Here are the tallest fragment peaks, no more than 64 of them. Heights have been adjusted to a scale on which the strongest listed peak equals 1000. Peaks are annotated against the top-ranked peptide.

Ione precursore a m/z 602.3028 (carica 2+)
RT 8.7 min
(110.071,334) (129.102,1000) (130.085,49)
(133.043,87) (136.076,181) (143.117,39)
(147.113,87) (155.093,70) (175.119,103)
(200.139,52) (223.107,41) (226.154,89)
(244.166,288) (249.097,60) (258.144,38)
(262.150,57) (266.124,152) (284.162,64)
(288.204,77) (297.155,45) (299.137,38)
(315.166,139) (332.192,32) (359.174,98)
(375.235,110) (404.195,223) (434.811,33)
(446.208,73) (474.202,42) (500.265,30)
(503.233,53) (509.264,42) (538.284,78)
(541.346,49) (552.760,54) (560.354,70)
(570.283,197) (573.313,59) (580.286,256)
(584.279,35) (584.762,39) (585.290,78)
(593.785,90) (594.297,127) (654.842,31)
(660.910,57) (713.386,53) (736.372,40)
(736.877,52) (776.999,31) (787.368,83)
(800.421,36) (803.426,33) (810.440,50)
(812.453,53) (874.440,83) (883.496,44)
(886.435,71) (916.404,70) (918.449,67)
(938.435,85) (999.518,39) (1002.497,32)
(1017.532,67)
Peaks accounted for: 175.119 y(1), 288.204 y(2), 359.174 b(3), 787.368 b(7), 916.404 b(8), 584.279 b(5)-NH3, 593.785 parent-NH3++
Interpretation: RDSLEEGELR (prob. 0.90)
Elemental formula: C48H82N16O20
Precursor mass error: +1.6 ppm
Measured neutral mass: 1202.591 Da
Order not shown by the fragments: R1-S3, L4-G7

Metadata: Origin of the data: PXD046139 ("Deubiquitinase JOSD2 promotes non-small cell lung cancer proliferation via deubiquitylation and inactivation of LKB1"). Source species: Homo sapiens. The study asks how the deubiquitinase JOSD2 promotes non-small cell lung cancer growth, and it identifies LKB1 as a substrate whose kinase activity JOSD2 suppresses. Recorded for this sample: material: cell lysate affinity pull-down. Protease: trypsin. Spectra were recorded on Q Exactive Plus using HCD fragmentation.